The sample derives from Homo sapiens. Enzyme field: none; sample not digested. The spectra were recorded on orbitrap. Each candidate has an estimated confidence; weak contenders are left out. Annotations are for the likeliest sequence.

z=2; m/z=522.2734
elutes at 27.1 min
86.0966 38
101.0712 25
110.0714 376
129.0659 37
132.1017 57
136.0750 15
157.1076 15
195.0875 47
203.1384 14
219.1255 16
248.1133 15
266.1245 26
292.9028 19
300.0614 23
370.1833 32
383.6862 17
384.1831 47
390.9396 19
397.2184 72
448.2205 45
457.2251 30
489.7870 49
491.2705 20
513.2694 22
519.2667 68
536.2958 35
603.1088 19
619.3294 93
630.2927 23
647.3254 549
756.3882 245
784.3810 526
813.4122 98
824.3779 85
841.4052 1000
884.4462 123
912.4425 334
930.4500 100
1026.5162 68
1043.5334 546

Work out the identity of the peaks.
[(132.1017, "y1"), (203.1384, "y2"), (397.2184, "y4"), (519.2667, "b4"), (647.3254, "b5"), (784.3810, "b6"), (841.4052, "b7"), (912.4425, "b8"), (630.2927, "b5-NH3"), (383.6862, "b6-H2O++"), (384.1831, "b6-NH3++"), (824.3779, "b7-NH3"), (491.2705, "a4"), (619.3294, "a5"), (756.3882, "a6"), (813.4122, "a7"), (884.4462, "a8"), (513.2694, "prec-H2O++"), (1043.5334, "prec"), (129.0659, "GA internal"), (195.0875, "HG internal"), (266.1245, "QH internal"), (86.0966, "imm(L/I)"), (101.0712, "imm(Q)"), (110.0714, "imm(H)"), (136.0750, "imm(Y)")]

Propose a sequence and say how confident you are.
  RYQAQHGAL - 99%

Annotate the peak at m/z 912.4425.
m/z 912.4425 is b8: the first 8 residues (RYQAQHGA), charge 1+.

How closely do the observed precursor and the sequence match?
The m/z calculates to 522.2727, so the error is +1.4 ppm.

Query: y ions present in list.
y1, y2 and y4.

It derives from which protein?
D site-binding protein (DBP, Q10586), residues 317 to 325.